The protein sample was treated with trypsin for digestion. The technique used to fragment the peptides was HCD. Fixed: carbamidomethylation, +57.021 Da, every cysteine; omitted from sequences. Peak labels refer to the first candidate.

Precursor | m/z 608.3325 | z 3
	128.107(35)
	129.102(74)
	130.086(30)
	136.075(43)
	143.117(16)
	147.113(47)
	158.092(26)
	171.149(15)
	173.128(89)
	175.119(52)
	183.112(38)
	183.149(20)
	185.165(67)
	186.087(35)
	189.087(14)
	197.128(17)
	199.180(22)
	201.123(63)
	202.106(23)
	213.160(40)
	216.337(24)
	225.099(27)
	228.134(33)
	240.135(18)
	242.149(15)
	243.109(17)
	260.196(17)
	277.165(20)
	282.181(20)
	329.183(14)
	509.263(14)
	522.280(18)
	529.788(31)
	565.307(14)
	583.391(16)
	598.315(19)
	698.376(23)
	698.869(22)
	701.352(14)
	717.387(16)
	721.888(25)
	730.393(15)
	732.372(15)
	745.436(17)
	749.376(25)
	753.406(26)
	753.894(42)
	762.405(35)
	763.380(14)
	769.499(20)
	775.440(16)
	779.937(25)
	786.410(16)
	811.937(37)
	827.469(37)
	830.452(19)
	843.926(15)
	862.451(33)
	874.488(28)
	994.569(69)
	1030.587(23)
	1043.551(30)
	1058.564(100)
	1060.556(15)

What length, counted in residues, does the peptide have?
16 residues.

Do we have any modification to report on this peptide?
Yes. The peptide carries the following: oxidation on M11.

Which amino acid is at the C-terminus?
Arginine, symbol R.

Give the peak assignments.
158.092 y1-NH3
173.128 a2
175.119 y1
183.112 b2-H2O
201.123 b2
282.181 b3-H2O
329.183 int. TVQ
529.788 y9^2
598.315 y10^2
698.376 y12^2
753.406 y13-H2O^2
753.894 y13-NH3^2
762.405 y13^2
775.440 y6
779.937 y14-CH4SO^2
811.937 y14^2
862.451 y15^2
994.569 y9-CH4SO
1058.564 y9

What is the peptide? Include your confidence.
VTVQLSHPADM[+15.9949]QLVLR
Confidence: 0.99
Alternative assignments: none found

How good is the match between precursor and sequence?
The mass error is -0.8 ppm, as the calculated m/z is 608.3330.

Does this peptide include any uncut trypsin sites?
None were missed.

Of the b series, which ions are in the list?
b2.

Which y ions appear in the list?
y1, y6, y9, y10, y12, y13, y14 and y15.